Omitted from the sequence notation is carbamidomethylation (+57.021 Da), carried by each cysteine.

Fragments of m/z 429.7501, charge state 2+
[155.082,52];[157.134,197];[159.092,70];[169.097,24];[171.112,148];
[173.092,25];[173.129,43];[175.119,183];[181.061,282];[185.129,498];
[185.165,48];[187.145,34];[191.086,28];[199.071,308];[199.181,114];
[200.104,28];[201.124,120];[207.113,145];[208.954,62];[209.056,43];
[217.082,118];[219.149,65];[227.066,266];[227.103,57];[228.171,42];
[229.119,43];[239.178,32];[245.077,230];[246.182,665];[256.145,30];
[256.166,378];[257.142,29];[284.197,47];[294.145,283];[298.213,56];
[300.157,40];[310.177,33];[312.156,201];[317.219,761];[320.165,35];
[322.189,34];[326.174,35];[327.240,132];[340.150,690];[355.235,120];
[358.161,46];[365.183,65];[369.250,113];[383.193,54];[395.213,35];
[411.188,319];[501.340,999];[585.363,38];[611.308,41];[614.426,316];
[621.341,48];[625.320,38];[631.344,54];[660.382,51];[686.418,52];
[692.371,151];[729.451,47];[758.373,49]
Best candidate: EDLALAVK
Match probability: 70%
Other possibilities: EDLAIAVK - 25%
The I/L forms fit the peaks equally well.
Explained peaks under the best match:
501.340,y5
317.219,y3
340.150,b3-H2O
246.182,y2
185.129,internal LA
256.166,internal ALA
411.188,b4-H2O
614.426,y6
227.066,b2-H2O
245.077,b2
157.134,internal LA-CO
171.112,internal AV
355.235,internal ALAV
201.124,internal DL-CO
217.082,a2
369.250,internal LALA
298.213,internal LAL
284.197,internal LAV
729.451,y7
358.161,b3
229.119,internal DL
228.171,y2-H2O
300.157,internal DLA

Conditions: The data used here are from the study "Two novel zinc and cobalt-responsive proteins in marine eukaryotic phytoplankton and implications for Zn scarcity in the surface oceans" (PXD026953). Conditions of this sample: organism: Thalassiosira pseudonana; strain: CCMP1335; material: whole cells; treatment: cobalt added (no zinc); time: log phase; medium: EDTA-buffered trace metal seawater medium. Proteolysis: trypsin. Data acquired on Q Exactive.